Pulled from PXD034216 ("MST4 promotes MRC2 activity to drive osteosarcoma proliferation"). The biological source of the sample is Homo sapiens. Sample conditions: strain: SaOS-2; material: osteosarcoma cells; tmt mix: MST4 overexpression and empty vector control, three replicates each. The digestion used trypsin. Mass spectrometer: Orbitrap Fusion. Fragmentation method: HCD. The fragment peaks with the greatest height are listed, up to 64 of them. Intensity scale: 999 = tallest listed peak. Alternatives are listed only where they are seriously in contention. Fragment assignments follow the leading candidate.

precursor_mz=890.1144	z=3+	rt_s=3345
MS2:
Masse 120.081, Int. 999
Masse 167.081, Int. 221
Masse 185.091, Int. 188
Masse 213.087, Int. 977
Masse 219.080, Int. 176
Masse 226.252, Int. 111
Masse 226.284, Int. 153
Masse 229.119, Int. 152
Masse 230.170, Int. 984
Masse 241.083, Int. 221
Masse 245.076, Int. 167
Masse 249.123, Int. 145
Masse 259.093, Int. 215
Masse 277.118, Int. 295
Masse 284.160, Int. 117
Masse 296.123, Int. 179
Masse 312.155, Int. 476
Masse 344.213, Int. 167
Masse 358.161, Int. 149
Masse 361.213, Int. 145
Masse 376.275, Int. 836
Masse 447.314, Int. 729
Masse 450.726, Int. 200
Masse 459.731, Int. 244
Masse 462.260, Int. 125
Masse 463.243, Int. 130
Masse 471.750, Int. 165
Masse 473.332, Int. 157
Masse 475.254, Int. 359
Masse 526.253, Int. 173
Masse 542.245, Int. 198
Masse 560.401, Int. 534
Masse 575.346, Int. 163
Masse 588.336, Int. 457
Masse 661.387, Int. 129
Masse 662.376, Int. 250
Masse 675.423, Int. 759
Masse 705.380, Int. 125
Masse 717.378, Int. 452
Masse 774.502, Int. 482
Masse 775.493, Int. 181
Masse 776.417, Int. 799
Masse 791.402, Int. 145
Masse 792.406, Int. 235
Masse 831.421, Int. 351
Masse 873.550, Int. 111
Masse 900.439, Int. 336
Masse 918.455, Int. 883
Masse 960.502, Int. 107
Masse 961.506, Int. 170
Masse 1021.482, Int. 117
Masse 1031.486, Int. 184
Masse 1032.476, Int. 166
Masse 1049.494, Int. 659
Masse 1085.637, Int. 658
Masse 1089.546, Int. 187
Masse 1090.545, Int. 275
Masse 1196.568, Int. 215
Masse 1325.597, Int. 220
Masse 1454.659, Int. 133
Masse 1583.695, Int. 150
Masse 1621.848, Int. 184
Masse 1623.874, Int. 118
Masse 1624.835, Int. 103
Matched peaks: 376.28 = y1; 447.31 = y2; 560.40 = y3; 675.42 = y4; 774.50 = y5; 873.55 = y6; 1085.64 = y8; 344.21 = b1; 475.25 = b2; 588.34 = b3; 717.38 = b4; 831.42 = b5; 918.46 = b6; 1049.49 = b7; 1196.57 = b8; 1325.60 = b9; 1454.66 = b10; 1583.70 = b11; 900.44 = b6-H2O; 1031.49 = b7-H2O; 1032.48 = b7-NH3; 185.09 = internal-PD-CO; 213.09 = internal-PD; 219.08 = internal-SM; 229.12 = internal-DL; 241.08 = internal-EE-H2O; 249.12 = internal-FE-CO; 259.09 = internal-EE; 277.12 = internal-FE; 312.16 = internal-PDV; 526.25 = internal-PDVVD; 120.08 = imm F; 230.17 = intact tag
Leading candidate: (+229.16)-NMIENSMFEEEPDVVDLAK(+229.16)
Confidence: 99%
Alternative assignments: none found
Formula: C110[13C]8H188N24[15N]2O39S2; Monoisotopic mass: 2667.3178 Da; Mass error: +1.4 ppm; Share of listed intensity explained: 71%; Cleavages seen: 17 of 18; Source protein: Leucyl-cystinyl aminopeptidase (LNPEP, Q9UIQ6); Location: 14-32; Organism: Homo sapiens; Precursor neutral mass: 2667.321 Da; Order not fixed by the main ion series: P12-D13